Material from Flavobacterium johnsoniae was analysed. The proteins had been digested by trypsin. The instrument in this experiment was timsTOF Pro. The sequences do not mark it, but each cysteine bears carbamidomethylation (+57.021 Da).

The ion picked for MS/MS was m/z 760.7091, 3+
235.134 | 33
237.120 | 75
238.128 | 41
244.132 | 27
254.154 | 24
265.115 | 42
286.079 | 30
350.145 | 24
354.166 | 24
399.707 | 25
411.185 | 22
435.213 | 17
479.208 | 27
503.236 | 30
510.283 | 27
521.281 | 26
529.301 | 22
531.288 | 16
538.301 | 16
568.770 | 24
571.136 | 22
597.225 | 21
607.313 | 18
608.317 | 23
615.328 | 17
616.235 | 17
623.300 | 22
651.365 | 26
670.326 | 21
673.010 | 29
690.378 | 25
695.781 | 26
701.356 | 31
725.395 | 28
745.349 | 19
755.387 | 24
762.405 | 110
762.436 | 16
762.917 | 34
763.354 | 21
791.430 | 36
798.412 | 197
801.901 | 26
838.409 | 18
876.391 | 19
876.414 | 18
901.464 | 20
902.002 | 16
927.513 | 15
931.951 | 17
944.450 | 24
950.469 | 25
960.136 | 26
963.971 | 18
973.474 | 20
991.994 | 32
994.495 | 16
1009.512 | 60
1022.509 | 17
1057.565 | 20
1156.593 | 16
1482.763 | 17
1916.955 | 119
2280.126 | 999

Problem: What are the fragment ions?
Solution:
y4 538.301
y5 +Y 701.356
y6 +P 798.412
y6^2 399.707
y9 +TEK 1156.593
y12^2 +DMS 745.349
y13^2 +L 801.901
y15^2 +KA 901.464
y16 +D 1916.955
b2 +TY 265.115
b4 +VD 479.208
b5 +K 607.313
b7 +AL 791.430
y4-NH3 521.281
y16-NH3^2 950.469
b16-H2O^2 944.450
a2 237.120
parent 2280.126

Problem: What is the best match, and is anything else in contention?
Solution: TYVDKALDMSTEKPYYVTR
Posterior probability: 99%
Close rivals: none close